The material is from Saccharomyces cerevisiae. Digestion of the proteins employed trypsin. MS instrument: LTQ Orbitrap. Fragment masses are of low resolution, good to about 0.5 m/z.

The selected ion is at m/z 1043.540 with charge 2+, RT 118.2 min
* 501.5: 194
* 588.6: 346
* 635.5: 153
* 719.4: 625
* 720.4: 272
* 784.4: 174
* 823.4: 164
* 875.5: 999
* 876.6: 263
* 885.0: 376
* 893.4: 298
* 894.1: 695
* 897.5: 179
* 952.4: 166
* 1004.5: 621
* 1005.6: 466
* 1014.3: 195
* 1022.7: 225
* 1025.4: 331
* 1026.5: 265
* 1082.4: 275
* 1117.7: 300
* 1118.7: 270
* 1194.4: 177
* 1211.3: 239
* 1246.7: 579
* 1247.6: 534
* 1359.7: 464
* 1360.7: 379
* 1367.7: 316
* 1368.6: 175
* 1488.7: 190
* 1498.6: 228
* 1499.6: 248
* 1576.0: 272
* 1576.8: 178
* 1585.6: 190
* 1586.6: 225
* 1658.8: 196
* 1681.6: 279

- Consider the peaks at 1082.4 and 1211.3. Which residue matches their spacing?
  A gap of 128.9 fits glutamate (E), residue mass 129.0.

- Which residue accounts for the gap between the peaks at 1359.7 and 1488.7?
  Between the peaks lies a gap of 129.0, matching glutamate (E), for which the residue mass is 129.0.

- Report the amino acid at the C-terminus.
  Lysine, symbol K.

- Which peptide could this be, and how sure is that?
  GNEPLSEIEIEGVMSLLQK
Chance of being right: 99%
Other possibilities: nothing close

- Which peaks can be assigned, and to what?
  501.5 → y4
588.6 → y5
719.4 → y6
720.4 → y6 isotope
823.4 → b8-NH3
875.5 → y8
876.6 → y8 isotope
893.4 → y16(2+)
952.4 → b9-NH3
1004.5 → y9
1005.6 → y9 isotope
1082.4 → b10
1117.7 → y10
1118.7 → y10 isotope
1194.4 → b11-NH3
1211.3 → b11
1246.7 → y11
1247.6 → y11 isotope
1359.7 → y12
1360.7 → y12 isotope
1367.7 → b13
1368.6 → b13 isotope
1488.7 → y13
1498.6 → b14
1499.6 → b14 isotope
1576.0 → y14
1576.8 → y14 isotope
1585.6 → b15
1586.6 → b15 isotope

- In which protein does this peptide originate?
  Nucleoporin NUP60 (NUP60, P39705), residues 130 to 148.

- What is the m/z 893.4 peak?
  The ion at m/z 893.4 is y16(2+), corresponding to the last 16 residues (PLSEIEIEGVMSLLQK), charge 2+.

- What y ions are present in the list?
  y4, y5, y6, y8, y9, y10, y11, y12, y13, y14 and y16.

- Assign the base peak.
  Ion y8 is the peak at m/z 875.5: the last 8 residues (GVMSLLQK), charge 1+.